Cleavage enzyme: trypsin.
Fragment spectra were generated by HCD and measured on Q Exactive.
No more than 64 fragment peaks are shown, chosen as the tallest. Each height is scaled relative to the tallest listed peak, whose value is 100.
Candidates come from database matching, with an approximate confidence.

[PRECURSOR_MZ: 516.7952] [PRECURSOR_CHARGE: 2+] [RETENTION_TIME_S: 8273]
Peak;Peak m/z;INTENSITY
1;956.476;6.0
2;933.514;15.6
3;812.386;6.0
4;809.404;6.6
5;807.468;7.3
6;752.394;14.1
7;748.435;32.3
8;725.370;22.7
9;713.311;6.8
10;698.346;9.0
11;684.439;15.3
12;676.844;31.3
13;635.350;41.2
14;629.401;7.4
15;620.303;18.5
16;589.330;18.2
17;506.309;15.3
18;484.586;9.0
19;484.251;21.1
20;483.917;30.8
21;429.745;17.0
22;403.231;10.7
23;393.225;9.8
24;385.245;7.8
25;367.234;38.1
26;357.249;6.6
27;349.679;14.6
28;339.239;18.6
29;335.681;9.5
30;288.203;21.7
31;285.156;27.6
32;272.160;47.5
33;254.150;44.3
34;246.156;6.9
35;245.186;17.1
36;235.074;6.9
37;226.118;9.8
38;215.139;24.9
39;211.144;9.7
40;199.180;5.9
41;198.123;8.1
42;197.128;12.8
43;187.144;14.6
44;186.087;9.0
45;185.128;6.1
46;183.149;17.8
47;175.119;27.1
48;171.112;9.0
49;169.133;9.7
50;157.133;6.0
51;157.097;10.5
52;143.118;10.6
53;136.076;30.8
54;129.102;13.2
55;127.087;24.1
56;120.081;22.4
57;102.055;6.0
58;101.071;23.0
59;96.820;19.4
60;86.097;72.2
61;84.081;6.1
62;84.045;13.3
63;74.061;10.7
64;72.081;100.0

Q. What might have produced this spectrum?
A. VGQIELFAR
Probability: 99%

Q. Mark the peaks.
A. 72.08 (imm(V)), 84.05 (imm(E-H2O)), 86.10 (imm(L/I)), 101.07 (imm(Q)), 102.06 (imm(E)), 120.08 (imm(F)), 129.10 (a_2), 157.10 (b_2), 175.12 (y_1), 246.16 (y_2), 285.16 (b_3), 393.23 (y_3), 429.75 (y_7-H2O(2+)), 506.31 (y_4), 635.35 (y_5), 748.44 (y_6), 933.51 (y_8)

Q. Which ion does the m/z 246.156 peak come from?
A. That's y_2 at m/z 246.156, in other words the last 2 residues (AR), charge 1+.

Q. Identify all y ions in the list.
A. y1, y2, y3, y4, y5, y6 and y8.

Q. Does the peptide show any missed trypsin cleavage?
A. None were missed.